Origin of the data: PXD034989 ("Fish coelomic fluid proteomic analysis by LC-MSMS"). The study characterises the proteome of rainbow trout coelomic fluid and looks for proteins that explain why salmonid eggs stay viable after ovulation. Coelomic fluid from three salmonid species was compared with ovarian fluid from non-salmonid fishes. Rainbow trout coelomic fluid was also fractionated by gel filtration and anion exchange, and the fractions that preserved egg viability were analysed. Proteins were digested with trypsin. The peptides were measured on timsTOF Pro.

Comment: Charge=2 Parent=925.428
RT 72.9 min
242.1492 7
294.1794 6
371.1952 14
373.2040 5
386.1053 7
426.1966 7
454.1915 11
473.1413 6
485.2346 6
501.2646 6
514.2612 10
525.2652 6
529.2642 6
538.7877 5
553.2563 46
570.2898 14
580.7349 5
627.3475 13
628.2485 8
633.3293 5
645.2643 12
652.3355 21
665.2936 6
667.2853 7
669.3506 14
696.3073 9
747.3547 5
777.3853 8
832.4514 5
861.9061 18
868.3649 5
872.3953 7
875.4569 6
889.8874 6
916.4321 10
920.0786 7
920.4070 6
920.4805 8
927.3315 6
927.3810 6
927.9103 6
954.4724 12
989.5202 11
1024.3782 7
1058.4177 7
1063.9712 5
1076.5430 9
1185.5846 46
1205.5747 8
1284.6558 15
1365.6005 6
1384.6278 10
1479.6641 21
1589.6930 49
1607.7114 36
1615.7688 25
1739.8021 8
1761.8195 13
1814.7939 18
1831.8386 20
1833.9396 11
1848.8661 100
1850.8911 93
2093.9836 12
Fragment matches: 294.1794 (y2 +FK); 514.2612 (y4 +GY); 627.3475 (y5 +L); 875.4569 (y7 +TF); 989.5202 (y8 +N); 1076.5430 (y9 +S); 1205.5747 (y10 +E); 1365.6005 (y11 +C[+57.0215]); 1479.6641 (y12 +N); 1607.7114 (y13 +Q); 371.1952 (b3 +ELQ); 485.2346 (b4 +N); 645.2643 (b5 +C[+57.0215]); 1589.6930 (y13-H2O); 628.2485 (b5-NH3); 1058.4177 (b9-H2O); 916.4321 (p-H2O++)
Peptide matches:
1) ELQNC[+57.0215]ESNTFLGYFK [very high, 99%]
Theoretical neutral mass: 1848.8352 Da
Explained intensity: 25%
Cleavages seen: 10 of 14
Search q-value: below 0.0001
Observed mass: 1848.841 Da
Order taken from the database: E1-L2, T9-F10, G12-Y13, F14-K15